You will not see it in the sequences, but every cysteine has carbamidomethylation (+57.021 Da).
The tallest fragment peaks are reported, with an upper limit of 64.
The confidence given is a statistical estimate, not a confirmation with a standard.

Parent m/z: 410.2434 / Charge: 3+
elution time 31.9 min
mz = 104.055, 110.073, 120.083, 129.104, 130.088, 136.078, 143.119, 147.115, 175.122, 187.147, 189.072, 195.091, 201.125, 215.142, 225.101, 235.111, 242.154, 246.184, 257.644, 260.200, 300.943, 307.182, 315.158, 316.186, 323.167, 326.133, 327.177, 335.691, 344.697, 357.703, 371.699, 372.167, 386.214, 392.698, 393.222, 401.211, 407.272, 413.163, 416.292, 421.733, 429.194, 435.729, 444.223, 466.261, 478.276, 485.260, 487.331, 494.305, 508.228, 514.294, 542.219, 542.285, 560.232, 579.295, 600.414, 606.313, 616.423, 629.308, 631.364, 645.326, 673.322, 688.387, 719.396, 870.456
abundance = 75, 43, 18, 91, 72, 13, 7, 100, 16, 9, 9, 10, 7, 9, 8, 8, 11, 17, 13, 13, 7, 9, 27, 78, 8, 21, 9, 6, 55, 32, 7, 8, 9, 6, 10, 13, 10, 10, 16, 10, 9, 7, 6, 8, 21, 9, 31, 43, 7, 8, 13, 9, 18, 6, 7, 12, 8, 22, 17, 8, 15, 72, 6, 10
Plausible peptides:
#1 RNKDDIAGIVK	very high, 99%
Formula: C52H93N17O17
Monoisotopic mass: 1227.6935 Da
Precursor mass error: +12.1 ppm
Explained intensity: 34%
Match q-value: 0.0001
Observed mass: 1227.708 Da
Residues the ladder does not order: R1-D4
Annotation: 129.104 (y1-18) | 130.088 (y1-17) | 147.115 (y1) | 242.154 (internal IAG) | 246.184 (y2) | 257.644 (b4(2+)) | 315.158 (b5(2+)) | 371.699 (b6(2+)) | 416.292 (y4) | 435.729 (b8(2+)) | 487.331 (y5) | 600.414 (y6) | 629.308 (b5) | 870.456 (b8)
Apparently also in the isolation window: MGHSFLK (2+, m/z 410.22): 189.072 (b2) | 260.200 (y2) | 326.133 (b3) | 407.272 (y3) | 413.163 (b4) | 494.305 (y4) | 560.232 (b5) | 631.364 (y5) | 673.322 (b6) | 688.387 (y6)

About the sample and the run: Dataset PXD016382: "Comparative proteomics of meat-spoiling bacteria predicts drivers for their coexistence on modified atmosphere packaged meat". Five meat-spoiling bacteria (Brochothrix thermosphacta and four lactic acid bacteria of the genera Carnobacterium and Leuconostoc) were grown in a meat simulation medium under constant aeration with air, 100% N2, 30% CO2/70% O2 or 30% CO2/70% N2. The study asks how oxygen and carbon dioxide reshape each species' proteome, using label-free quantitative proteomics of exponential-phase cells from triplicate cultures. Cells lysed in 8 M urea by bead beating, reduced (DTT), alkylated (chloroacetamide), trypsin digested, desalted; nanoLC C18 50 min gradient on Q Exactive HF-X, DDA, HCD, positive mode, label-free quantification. The sample: material: bacterial cells; medium: meat simulation medium; time: exponential growth phase. Digestion enzyme: trypsin. Recorded with HCD fragmentation (instrument: Q Exactive HF-X).